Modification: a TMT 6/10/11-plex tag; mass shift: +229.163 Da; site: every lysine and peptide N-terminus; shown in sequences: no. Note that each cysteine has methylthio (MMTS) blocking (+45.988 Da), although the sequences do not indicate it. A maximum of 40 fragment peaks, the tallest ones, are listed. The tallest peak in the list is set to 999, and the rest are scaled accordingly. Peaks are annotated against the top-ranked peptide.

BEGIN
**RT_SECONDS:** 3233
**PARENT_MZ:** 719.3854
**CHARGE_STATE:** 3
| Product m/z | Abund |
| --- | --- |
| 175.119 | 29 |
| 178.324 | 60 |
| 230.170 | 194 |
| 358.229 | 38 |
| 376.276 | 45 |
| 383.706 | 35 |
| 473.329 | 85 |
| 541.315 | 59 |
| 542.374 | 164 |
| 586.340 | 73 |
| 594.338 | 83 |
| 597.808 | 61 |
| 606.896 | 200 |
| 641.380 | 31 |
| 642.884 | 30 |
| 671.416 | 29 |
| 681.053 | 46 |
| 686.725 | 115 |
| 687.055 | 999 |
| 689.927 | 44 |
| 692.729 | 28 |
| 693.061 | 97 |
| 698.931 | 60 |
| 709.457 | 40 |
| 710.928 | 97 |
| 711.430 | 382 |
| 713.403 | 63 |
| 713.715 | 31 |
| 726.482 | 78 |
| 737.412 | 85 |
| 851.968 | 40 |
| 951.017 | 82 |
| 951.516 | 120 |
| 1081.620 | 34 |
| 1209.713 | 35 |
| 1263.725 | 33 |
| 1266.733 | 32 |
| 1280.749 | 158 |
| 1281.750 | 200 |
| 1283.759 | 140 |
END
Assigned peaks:
* 175.12 = y1
* 358.23 = b1
* 586.34 = b3
* 594.34 = b6²⁺
* 686.73 = p-H3PO4³⁺
* 713.72 = p-NH3³⁺
* 230.17 = whole tag
Rank 1: QLDEKDSLVS(+79.97)QLSR
Est. probability: 0.45
Close rivals: QLDEKDS(+79.97)LVSQLSR (0.25); QLDEKDSLVSQLS(+79.97)R (0.20)
The fragments leave the site open.
Protein's organism: Mus musculus | Precursor neutral mass: 2155.134 Da

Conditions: Sampled organism(s): Mus musculus. Sample conditions: strain: C57BL/6J; material: quadriceps muscle; extract: TiO2 phosphopeptide enrichment (acetyl-lysine flow-through); sex: male; mixed groups: young, aged, aged + Corylin, pooled reference. The digest was prepared with trypsin. The instrument in this experiment was Orbitrap Fusion Lumos.